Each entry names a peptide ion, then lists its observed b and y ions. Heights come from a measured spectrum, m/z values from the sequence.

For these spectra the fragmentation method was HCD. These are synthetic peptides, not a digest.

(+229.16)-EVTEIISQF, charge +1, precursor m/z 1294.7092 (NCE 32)
359.213 : 16 b1
458.281 : 16 b2
559.329 : 15 b3
688.371 : 100 b4
801.456 : 90 b5
914.540 : 50 b6
1001.572 : 18 b7
1129.630 : 7 b8

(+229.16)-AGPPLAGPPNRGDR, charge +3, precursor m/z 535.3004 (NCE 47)
175.119 : 28 y1
252.138 : 6 y4(2+)
290.146 : 1 y2
301.207 : 11 b1
309.159 : 2 y5(2+)
347.167 : 5 y3
357.686 : 1 y6(2+)
358.229 : 100 b2
406.212 : 3 y7(2+)
434.723 : 2 y8(2+)
455.282 : 11 b3
470.241 : 2 y9(2+)
575.310 : 3 y11(2+)
623.836 : 1 y12(2+)
652.347 : 2 y13(2+)
665.418 : 7 b5
736.456 : 2 b6
793.477 : 2 b7

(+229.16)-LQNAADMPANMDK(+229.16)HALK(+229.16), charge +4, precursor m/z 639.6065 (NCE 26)
349.232 : 7 y4(2+)
352.243 : 21 y5(3+)
376.276 : 4 y1
489.360 : 11 y2
527.860 : 4 y5(2+)
528.310 : 61 y10(3+)
560.397 : 7 y3
585.356 : 14 b3
610.332 : 11 y12(3+)
634.011 : 7 y13(3+)
650.894 : 7 y7(2+)
656.393 : 7 b4
657.690 : 4 y14(3+)
666.010 : 7 b14(3+)
689.689 : 14 b15(3+)
707.916 : 14 y8(2+)
743.434 : 11 y9(2+)
791.961 : 100 y10(2+)
842.457 : 46 b6
857.481 : 7 y11(2+)
914.994 : 11 y12(2+)
973.497 : 21 b7

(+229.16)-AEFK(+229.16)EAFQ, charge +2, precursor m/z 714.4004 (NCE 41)
147.076 : 18 y1
294.145 : 7 y2
301.207 : 50 b1
430.250 : 96 b2
467.792 : 20 b4(2+)
532.313 : 100 b5(2+)
567.832 : 52 b6(2+)
577.318 : 48 b3
641.366 : 13 b7(2+)
851.482 : 17 y5
998.551 : 18 y6
1063.619 : 10 b5
1127.593 : 23 y7
1134.656 : 4 b6

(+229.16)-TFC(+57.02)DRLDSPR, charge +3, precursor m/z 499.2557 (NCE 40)
175.119 : 57 y1
272.172 : 19 y2
331.218 : 30 b1
359.204 : 100 y3
372.212 : 30 y6(2+)
429.725 : 3 y7(2+)
455.226 : 19 b5(2+)
474.231 : 32 y4
478.286 : 31 b2
509.740 : 3 y8(2+)
511.768 : 4 b6(2+)
569.282 : 86 b7(2+)
583.275 : 8 y9(2+)
587.315 : 29 y5
612.798 : 18 b8(2+)
638.317 : 13 b3
753.344 : 30 b4
909.445 : 4 b5

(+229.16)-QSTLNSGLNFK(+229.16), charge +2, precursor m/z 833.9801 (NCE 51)
358.229 : 100 b1
376.276 : 24 y1
445.261 : 65 b2
523.344 : 10 y2
546.308 : 35 b3
637.387 : 4 y3
659.393 : 13 b4
773.435 : 13 b5
860.468 : 2 b6
917.489 : 3 b7

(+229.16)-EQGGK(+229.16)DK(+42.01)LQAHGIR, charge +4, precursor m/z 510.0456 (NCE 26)
175.119 : 5 y1
241.645 : 23 y4(2+)
277.164 : 9 y5(2+)
341.193 : 11 y6(2+)
345.224 : 23 y3
397.735 : 6 y7(2+)
415.240 : 28 b7(3+)
452.934 : 16 b8(3+)
479.790 : 8 b5(2+)
482.283 : 51 y4
482.788 : 23 y8(2+)
487.271 : 5 b2
495.621 : 8 b9(3+)
519.300 : 17 b10(3+)
537.303 : 45 b6(2+)
553.320 : 49 y5
564.986 : 17 b11(3+)
583.993 : 9 b12(3+)
621.688 : 5 b13(3+)
622.356 : 100 b7(2+)
678.898 : 45 b8(2+)
681.379 : 36 y6
742.927 : 15 b9(2+)
778.446 : 25 b10(2+)
794.463 : 6 y7

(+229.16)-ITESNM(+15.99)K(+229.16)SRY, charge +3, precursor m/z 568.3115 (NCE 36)
182.081 : 13 y1
338.182 : 10 y2
343.254 : 39 b1
391.740 : 28 y4(2+)
425.214 : 11 y3
444.302 : 29 b2
465.257 : 2 y5(2+)
565.795 : 17 y7(2+)
573.345 : 82 b3
639.860 : 17 b7(2+)
660.377 : 100 b4
680.840 : 19 y9(2+)
683.376 : 13 b8(2+)
774.419 : 70 b5
782.472 : 4 y4

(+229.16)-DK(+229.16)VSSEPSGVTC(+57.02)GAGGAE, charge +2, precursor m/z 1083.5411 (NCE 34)
148.060 : 15 y1
219.098 : 11 y2
276.119 : 4 y3
333.140 : 10 y4
345.197 : 32 b1
404.178 : 6 y5
461.199 : 14 y6
621.230 : 17 y7
673.372 : 100 b9(2+)
702.455 : 21 b2
722.277 : 13 y8
722.906 : 85 b10(2+)
773.430 : 44 b11(2+)
801.523 : 28 b3
853.445 : 23 b12(2+)
881.956 : 61 b13(2+)
888.555 : 15 b4
917.474 : 41 b14(2+)
945.985 : 27 b15(2+)
974.496 : 28 b16(2+)
975.588 : 19 b5
1010.015 : 11 b17(2+)
1062.452 : 13 y12
1104.630 : 88 b6
1201.683 : 5 b7
1288.715 : 11 b8
1345.736 : 21 b9
1444.805 : 26 b10
1545.852 : 8 b11
1762.905 : 2 b13

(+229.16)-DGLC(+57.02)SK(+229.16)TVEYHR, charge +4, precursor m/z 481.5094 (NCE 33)
156.593 : 3 y2(2+)
175.119 : 37 y1
238.124 : 6 y3(2+)
302.646 : 4 y4(2+)
312.178 : 12 y2
345.197 : 8 b1
352.180 : 4 y5(2+)
402.219 : 86 b2
402.704 : 6 y6(2+)
475.241 : 41 y3
515.303 : 100 b3
560.315 : 68 b6(2+)
581.333 : 25 y7(2+)
604.284 : 93 y4
610.839 : 45 b7(2+)
624.849 : 54 y8(2+)
660.373 : 11 b8(2+)
675.333 : 8 b4
703.352 : 29 y5
704.864 : 23 y9(2+)
724.895 : 7 b9(2+)
804.400 : 24 y6

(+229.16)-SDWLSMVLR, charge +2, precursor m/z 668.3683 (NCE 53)
175.119 : 67 y1
288.203 : 10 y2
317.202 : 15 b1
387.271 : 3 y3
432.229 : 100 b2
518.312 : 2 y4
605.344 : 2 y5
618.308 : 33 b3
718.428 : 1 y6
731.393 : 14 b4
818.425 : 11 b5
904.507 : 4 y7